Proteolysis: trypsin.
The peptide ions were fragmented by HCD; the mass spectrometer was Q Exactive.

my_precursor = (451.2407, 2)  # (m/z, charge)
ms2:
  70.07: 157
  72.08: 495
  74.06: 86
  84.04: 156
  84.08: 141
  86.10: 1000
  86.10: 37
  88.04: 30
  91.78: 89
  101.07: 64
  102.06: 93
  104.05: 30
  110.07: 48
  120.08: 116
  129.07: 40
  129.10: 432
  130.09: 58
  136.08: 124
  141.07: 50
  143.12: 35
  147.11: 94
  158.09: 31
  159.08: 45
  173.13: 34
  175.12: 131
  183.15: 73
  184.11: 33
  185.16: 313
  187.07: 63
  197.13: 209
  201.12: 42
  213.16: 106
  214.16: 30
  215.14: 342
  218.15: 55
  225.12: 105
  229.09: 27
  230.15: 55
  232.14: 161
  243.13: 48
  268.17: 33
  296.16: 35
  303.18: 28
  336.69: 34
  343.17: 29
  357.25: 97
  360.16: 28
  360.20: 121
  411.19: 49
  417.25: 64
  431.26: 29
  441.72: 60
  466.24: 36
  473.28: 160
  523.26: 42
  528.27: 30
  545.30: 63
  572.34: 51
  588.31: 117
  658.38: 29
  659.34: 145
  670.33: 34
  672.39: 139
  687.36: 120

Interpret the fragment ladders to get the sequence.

Precursor record: m/z 451.2407 | charge 2+ | neutral mass 900.467 Da.

The y ladder begins at 19.018 (water plus a proton) and is read from the C-terminus:
y1 175.12: +156.10 = R
y2 232.14: +57.02 = G
y3 360.20: +128.06 = Q
y4 473.28: +113.08 = L/I
y5 588.31: +115.03 = D
y6 659.34: +71.03 = A
Last y -> MH+ (whole peptide): 242.13 = maybe E + L/I, or K + N; order not shown

b-ion ladder, read starting at the N-terminus, from a single proton (1.007):
b2 243.13: +242.12 = maybe E + L/I, or K + N; order not shown
b 670.33: +427.20 = unidentified residues
From the final b ion to the whole peptide (MH+ minus water): 213.13 = maybe G + R; order not shown

Combined: {242.12}ADLQGR. These steps give only the mass of each gap. L stands for leucine or isoleucine, which have the same mass.

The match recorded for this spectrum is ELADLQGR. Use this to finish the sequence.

Gap 242.12 -> EL (242.127)
Total: 900.466 Da calculated, 900.467 Da from the precursor.

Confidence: confident, 99%
Ion assignments:
- 175.12: y1+
- 232.14: y2+
- 360.20: y3+
- 473.28: y4+
- 588.31: y5+
- 659.34: y6+
- 243.13: b2+
- 670.33: b6+
- 158.09: y1-NH3+
- 343.17: y3-NH3+
- 225.12: b2-H2O+
- 296.16: b3-H2O+
- 411.19: b4-H2O+
- 102.06: a1+
- 215.14: a2+
- 84.04: E-H2O immonium
- 86.10: L/I immonium
- 88.04: D immonium
- 101.07: Q immonium